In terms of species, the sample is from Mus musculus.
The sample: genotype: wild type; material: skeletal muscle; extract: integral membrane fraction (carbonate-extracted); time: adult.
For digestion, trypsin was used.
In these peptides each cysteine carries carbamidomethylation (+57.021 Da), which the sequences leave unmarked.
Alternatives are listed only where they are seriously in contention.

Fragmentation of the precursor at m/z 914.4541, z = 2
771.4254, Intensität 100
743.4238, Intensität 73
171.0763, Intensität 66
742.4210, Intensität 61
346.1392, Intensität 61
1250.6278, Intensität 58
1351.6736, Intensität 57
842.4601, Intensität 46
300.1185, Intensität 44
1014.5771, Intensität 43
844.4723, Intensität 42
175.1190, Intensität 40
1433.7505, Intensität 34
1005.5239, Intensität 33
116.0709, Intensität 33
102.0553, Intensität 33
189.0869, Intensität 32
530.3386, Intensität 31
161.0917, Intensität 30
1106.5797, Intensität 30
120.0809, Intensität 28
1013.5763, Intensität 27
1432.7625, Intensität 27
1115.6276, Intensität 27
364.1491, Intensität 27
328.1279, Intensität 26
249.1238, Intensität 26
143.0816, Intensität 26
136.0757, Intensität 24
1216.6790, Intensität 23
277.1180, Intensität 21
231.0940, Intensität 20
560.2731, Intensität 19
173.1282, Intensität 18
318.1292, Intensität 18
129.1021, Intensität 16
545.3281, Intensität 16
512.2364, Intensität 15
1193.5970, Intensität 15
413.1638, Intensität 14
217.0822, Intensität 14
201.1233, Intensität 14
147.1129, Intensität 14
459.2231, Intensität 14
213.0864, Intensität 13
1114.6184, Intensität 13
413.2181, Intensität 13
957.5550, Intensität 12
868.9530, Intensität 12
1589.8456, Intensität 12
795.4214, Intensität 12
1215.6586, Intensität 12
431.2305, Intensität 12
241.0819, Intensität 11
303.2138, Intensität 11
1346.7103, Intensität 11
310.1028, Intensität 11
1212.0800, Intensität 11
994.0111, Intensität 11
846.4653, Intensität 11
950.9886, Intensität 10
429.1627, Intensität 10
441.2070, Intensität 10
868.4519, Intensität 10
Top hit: EFSITGSTYAPEGEVLK, 99%
Share of listed intensity explained: 41% | Observed mass: 1826.894 Da | Peptide ends: one end was not made by the enzyme | Residues the ladder does not order: E1-F2, P11-E12, G13-L16
Identified fragments: 771.4254 is y7 | 346.1392 is b3-H2O | 1250.6278 is y12 | 1351.6736 is y13 | 842.4601 is y8 | 1005.5239 is y9 | 102.0553 is a1 | 1106.5797 is y10 | 120.0809 is immonium F | 364.1491 is b3 | 249.1238 is a2 | 136.0757 is immonium Y | 277.1180 is b2 | 560.2731 is b5-H2O | 129.1021 is y1-H2O | 545.3281 is y5 | 512.2364 is PEGEV internal | 1193.5970 is y11 | 413.1638 is PEGE internal | 147.1129 is y1 | 459.2231 is b4-H2O | 413.2181 is y8-NH3(2+)